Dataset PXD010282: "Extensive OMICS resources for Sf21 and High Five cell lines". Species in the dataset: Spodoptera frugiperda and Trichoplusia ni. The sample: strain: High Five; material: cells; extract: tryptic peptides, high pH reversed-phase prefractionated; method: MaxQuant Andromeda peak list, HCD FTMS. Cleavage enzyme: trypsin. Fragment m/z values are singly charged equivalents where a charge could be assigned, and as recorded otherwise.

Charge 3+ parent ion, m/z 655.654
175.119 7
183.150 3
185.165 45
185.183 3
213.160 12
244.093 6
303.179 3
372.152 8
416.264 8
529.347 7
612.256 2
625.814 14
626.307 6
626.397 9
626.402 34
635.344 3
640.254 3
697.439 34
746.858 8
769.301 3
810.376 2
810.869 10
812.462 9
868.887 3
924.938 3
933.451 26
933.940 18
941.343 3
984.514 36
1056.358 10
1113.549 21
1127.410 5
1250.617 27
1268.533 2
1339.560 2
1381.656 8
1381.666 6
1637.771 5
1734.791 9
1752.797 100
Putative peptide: VLDQQMHEGN(deam)DAPLLQR (0.98)
Modified residues: deamidation on N10
Molecular formula: C82H133N25O29S
Bond coverage: 14 of 16
Measured neutral mass: 1963.940 Da
Order not shown by the fragments: G9-N10
Explained peaks:
175.119 7 y1
183.150 3 unknown
185.165 45 a2
185.183 3 unknown
213.160 12 b2
244.093 6 internal-DQ
303.179 3 y2
372.152 8 internal-DQQ
416.264 8 y3
529.347 7 y4
612.256 2 unknown
625.814 14 y11(2+)
626.307 6 unknown
626.397 9 y5
626.402 34 unknown
635.344 3 unknown
640.254 3 unknown
697.439 34 y6
746.858 8 y13-NH3(2+)
769.301 3 unknown
810.376 2 y14-H2O(2+)
810.869 10 y14-NH3(2+)
812.462 9 y7
868.887 3 unknown
924.938 3 y16-NH3(2+)
933.451 26 y16(2+)
933.940 18 unknown
941.343 3 unknown
984.514 36 y9
1056.358 10 unknown
1113.549 21 y10
1127.410 5 unknown
1250.617 27 y11
1268.533 2 b11
1339.560 2 b12
1381.656 8 y12
1381.666 6 unknown
1637.771 5 y14
1734.791 9 y15-H2O
1752.797 100 y15